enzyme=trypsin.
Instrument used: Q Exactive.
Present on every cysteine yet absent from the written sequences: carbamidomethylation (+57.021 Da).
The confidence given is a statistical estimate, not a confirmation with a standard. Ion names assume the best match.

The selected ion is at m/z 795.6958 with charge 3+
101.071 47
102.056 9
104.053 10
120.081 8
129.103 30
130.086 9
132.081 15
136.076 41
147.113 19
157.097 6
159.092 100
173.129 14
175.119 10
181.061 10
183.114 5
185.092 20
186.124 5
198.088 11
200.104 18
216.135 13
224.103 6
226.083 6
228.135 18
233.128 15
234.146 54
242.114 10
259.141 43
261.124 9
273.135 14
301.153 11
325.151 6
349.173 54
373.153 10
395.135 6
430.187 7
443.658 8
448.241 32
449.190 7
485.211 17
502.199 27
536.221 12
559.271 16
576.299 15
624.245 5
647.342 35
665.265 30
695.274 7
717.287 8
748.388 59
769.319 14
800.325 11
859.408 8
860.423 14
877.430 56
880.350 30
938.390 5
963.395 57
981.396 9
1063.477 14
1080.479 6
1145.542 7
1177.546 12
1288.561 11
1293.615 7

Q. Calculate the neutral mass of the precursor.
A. Take the m/z, subtract 1.00728, multiply what remains by 3, and you get 2384.066 Da.

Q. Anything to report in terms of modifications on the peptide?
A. Negative.

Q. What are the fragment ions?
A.
147.113  y1
234.146  y2
349.173  y3
448.241  y4
576.299  y5
647.342  y6
748.388  y7
877.430  y8
1177.546  y10
261.124  b2
536.221  b5
665.265  b6
880.350  b8
981.396  b9
1080.479  b10
129.103  y1-H2O
130.086  y1-NH3
216.135  y2-H2O
559.271  y5-NH3
859.408  y8-H2O
963.395  b9-H2O
233.128  a2
157.097  internal PS-CO
185.092  internal PS
200.104  internal AQ
224.103  internal PSG-H2O
228.135  internal VQ
242.114  internal PSG
301.153  internal TAQ
373.153  internal PSGM
502.199  internal PSGME
101.071  immonium Q
102.056  immonium E
104.053  immonium M
136.076  immonium Y
159.092  immonium W

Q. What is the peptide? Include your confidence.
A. YPSGMESQTVQNWETAQVDSK
Est. probability: 0.99
Competing matches: none close

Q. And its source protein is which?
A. OmpA-like domain-containing protein (HMPREF9195_02018, A0AA87NKH6, Treponema medium), residues 21 to 41.

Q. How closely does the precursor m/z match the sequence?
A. The deviation from the calculated m/z of 795.6936 is +2.7 ppm.

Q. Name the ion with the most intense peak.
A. Peak m/z 159.092 -> immonium W: the immonium ion of tryptophan.